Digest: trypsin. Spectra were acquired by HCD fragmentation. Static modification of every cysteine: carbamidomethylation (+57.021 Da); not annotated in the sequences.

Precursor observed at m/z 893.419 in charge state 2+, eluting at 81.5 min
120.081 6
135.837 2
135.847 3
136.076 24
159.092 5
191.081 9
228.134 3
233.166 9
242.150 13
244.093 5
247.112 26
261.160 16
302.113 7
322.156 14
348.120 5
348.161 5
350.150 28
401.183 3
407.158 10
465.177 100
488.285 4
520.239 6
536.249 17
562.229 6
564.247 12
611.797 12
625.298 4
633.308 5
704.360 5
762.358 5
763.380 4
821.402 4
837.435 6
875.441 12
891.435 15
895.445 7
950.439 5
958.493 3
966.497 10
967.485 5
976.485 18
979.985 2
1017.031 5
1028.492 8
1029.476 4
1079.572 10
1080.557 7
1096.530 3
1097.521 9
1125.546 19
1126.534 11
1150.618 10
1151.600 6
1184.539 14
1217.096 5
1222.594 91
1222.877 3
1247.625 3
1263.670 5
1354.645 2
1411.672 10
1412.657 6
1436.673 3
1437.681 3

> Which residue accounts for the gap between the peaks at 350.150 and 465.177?
It works out to 115.027, which fits aspartate (D) (residue mass 115.027).

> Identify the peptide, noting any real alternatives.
{"YWDVPPPGFEHITPM": "99%"}

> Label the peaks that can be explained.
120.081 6 immonium F
135.837 2 unassigned
135.847 3 unassigned
136.076 24 immonium Y
159.092 5 immonium W
191.081 9 unassigned
228.134 3 unassigned
233.166 9 unassigned
242.150 13 unassigned
244.093 5 unassigned
247.112 26 y2
261.160 16 unassigned
302.113 7 internal WD
322.156 14 a2
348.120 5 unassigned
348.161 5 y3
350.150 28 b2
401.183 3 internal WDV
407.158 10 unassigned
465.177 100 b3
488.285 4 unassigned
520.239 6 unassigned
536.249 17 a4
562.229 6 unassigned
564.247 12 b4
611.797 12 y11 2+
625.298 4 internal PPPGFE
633.308 5 unassigned
704.360 5 unassigned
762.358 5 unassigned
763.380 4 unassigned
821.402 4 unassigned
837.435 6 unassigned
875.441 12 unassigned
891.435 15 unassigned
895.445 7 unassigned
950.439 5 unassigned
958.493 3 unassigned
966.497 10 unassigned
967.485 5 unassigned
976.485 18 unassigned
979.985 2 unassigned
1017.031 5 unassigned
1028.492 8 y9
1029.476 4 unassigned
1079.572 10 unassigned
1080.557 7 unassigned
1096.530 3 unassigned
1097.521 9 unassigned
1125.546 19 y10
1126.534 11 unassigned
1150.618 10 unassigned
1151.600 6 unassigned
1184.539 14 unassigned
1217.096 5 unassigned
1222.594 91 y11
1222.877 3 unassigned
1247.625 3 unassigned
1263.670 5 unassigned
1354.645 2 unassigned
1411.672 10 unassigned
1412.657 6 unassigned
1436.673 3 y13
1437.681 3 y13 iso1

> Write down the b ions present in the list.
b2, b3 and b4.

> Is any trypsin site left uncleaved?
No, none.

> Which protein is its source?
Splicing factor U2AF subunit (U2af2, F2Z3T9), residues 91 to 105.

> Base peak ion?
Assignment for m/z 465.177: b3, i.e. the first 3 residues (YWD), charge 1+.